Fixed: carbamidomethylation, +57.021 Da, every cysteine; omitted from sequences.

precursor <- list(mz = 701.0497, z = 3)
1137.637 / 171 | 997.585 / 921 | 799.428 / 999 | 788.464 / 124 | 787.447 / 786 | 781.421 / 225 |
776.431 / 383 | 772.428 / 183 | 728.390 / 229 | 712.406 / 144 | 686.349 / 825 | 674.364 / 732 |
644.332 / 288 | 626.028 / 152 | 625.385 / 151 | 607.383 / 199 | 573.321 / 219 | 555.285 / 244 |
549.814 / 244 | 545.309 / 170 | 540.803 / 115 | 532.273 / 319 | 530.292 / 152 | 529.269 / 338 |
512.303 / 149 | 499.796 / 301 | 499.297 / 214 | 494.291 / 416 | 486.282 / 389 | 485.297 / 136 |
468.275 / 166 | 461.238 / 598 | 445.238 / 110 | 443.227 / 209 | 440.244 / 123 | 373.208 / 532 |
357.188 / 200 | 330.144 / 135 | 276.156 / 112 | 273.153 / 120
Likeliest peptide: VM(ox)TIAPGLFGTPLLTSLPEK
Match probability: 99%
PTMs: oxidation on M2 | Molecular formula: C97H161N21O28S | Precursor mass error: -12.7 ppm | Backbone bonds with an ion: 12 of 19 | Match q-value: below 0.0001 | Measured neutral mass: 2100.127 Da | Residues the ladder does not order: V1-I4, P6-G7, F9-G10, P12-L13, E19-K20
Ion assignments: 799.428 -> b8, 997.585 -> y9, 686.349 -> b7, 787.447 -> y7, 674.364 -> y6, 461.238 -> b4, 373.208 -> y3, 486.282 -> y4, 776.431 -> y15-H2O^2+, 532.273 -> b5, 549.814 -> y10^2+, 728.390 -> y14-NH3^2+, 781.421 -> b8-H2O, 573.321 -> y5, 499.297 -> y9^2+, 443.227 -> b4-H2O, 1137.637 -> y11-H2O, 468.275 -> y4-H2O, 625.385 -> PLLTSL internal, 512.303 -> PLLTS internal, 330.144 -> b3-H2O, 540.803 -> y10-H2O^2+, 276.156 -> y2

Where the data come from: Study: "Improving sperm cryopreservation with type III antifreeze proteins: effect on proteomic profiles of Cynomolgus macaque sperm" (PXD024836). The sample: organism: Macaca fascicularis; material: sperm. Enzyme: trypsin. Measured on timsTOF Pro.